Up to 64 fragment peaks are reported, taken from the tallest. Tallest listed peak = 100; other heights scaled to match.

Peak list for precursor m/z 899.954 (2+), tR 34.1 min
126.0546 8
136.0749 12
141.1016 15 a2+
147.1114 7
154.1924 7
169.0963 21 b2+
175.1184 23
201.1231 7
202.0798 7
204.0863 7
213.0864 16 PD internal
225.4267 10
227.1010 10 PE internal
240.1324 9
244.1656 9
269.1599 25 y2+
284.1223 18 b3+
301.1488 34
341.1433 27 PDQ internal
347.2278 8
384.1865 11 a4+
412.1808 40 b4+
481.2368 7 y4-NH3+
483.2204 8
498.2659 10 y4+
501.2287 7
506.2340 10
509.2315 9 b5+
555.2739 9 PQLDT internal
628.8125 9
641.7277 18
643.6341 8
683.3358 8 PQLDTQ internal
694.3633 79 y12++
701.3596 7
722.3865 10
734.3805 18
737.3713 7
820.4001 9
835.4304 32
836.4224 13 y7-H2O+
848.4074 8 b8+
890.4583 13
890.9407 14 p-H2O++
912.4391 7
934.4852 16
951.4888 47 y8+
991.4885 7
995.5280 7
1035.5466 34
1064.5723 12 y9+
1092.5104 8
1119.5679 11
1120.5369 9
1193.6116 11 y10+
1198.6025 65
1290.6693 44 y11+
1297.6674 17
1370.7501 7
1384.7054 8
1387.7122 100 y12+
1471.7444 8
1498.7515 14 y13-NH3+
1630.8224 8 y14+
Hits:
- APDQPPELPQLDTQHL (99%)
Calculated monoisotopic mass: 1797.8897 Da | Bond coverage: 9 of 15 | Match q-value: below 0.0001 | Precursor neutral mass: 1797.893 Da

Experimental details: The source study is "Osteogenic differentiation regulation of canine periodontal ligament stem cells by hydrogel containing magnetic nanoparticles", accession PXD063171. organism=Canis lupus lupus. Sample conditions: material: periodontal ligament stem cells. Digestion was done with trypsin. The instrument was Q Exactive.